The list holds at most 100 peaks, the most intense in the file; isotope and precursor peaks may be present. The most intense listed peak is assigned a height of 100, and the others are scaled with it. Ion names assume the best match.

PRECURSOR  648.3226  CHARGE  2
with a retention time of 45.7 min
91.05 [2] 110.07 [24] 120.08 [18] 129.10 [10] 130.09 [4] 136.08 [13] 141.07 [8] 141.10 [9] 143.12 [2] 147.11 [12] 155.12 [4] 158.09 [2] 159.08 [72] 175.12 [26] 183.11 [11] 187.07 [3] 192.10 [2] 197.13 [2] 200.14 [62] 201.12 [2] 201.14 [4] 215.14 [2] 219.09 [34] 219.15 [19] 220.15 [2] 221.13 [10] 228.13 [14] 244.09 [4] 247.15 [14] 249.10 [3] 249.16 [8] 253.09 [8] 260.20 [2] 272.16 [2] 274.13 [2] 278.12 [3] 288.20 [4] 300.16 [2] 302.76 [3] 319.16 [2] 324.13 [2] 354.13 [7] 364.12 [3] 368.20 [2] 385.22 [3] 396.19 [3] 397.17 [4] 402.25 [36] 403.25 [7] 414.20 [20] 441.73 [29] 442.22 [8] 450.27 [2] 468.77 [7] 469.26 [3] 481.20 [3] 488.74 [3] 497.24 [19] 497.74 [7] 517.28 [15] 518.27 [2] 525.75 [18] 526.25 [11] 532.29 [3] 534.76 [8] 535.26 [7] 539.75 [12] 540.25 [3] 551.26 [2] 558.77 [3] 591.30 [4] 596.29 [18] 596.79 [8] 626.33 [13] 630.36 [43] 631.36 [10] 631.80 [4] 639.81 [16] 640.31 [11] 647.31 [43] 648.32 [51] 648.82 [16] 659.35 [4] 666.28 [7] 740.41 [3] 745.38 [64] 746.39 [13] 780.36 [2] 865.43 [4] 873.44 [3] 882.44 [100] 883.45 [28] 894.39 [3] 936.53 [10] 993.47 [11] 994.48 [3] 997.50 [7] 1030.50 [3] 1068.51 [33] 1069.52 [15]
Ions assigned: 175.12 y1, 288.20 y2, 402.25 y3, 517.28 y4, 630.36 y5, 745.38 y6, 882.44 y7, 441.73 y7^2+, 1068.51 y8, 534.76 y8^2+, 591.30 y9^2+, 228.13 b2, 414.20 b3, 551.26 b4, 666.28 b5, 894.39 b7, 158.09 y1-17, 385.22 y3-17, 865.43 y7-17, 525.75 y8-18^2+, 396.19 b3-18, 397.17 b3-17, 200.14 a2, 639.81 parent-17^2+, 648.32 parent^2+, 253.09 int(HD), 300.16 int(LE[+57.0215]), 324.13 int(E[+57.0215]H), 110.07 H immonium, 201.14 a2 isotope, 403.25 y3 isotope, 442.22 y7^2+ isotope, 526.25 y8-18^2+ isotope, 535.26 y8^2+ isotope, 631.36 y5 isotope, 640.31 parent-17^2+ isotope, 648.82 parent^2+ isotope, 746.39 y6 isotope, 883.45 y7 isotope, 1069.52 y8 isotope
Possible identities:
1. NLE[+57.0215]HDLDNLR (prob. 90%)
Modified residues: carbamidomethylation on E3
Precursor mass error: +3.1 ppm
Bonds covered: 9 of 9
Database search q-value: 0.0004
Precursor neutral mass: 1294.631 Da
Stretches of unproven order: none

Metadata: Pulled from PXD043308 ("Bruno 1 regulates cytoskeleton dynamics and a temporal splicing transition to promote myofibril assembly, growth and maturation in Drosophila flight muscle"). The sample was prepared from Drosophila melanogaster. Proteolysis: trypsin. Fragmentation was carried out by HCD, with Q Exactive HF as the instrument.